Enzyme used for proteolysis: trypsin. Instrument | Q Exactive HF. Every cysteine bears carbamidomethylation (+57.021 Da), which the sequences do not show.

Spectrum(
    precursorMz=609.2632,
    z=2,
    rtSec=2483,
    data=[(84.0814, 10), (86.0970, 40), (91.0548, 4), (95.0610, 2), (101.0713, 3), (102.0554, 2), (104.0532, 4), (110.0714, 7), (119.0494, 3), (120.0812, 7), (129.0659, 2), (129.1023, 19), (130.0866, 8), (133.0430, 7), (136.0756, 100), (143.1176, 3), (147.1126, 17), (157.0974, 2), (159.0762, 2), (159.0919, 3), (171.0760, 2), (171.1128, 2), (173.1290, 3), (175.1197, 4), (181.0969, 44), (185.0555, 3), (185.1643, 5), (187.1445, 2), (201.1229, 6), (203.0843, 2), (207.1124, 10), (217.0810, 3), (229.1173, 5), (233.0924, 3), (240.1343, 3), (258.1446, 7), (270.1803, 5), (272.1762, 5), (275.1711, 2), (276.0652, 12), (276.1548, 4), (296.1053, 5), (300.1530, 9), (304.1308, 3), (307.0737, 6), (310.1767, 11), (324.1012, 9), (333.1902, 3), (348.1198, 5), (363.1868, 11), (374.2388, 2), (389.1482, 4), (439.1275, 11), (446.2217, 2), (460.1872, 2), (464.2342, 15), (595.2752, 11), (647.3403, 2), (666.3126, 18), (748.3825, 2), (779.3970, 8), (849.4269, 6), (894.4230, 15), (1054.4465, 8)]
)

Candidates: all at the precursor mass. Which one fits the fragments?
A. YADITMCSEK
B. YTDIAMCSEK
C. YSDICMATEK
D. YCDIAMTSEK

D

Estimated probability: 99%
Labelled peaks:
ion	m/z
imm. K-NH3	84.08
imm. L/I	86.10
imm. E	102.06
imm. M	104.05
y(1)-H2O	129.10
y(1)-NH3	130.09
imm. C(cam)	133.04
imm. Y	136.08
y(1)	147.11
internal-DI-CO	201.12
internal-AM	203.08
internal-SE	217.08
internal-DI	229.12
y(2)-H2O	258.14
internal-CD	276.07
y(2)	276.15
a(2)	296.11
internal-DIA	300.15
internal-AMT	304.13
b(2)	324.10
y(3)	363.19
internal-CDI	389.15
b(3)	439.13
y(4)-H2O	446.22
internal-CDIA	460.19
y(4)	464.23
y(5)	595.28
y(6)	666.31
y(7)	779.40
y(8)	894.42
y(9)	1054.45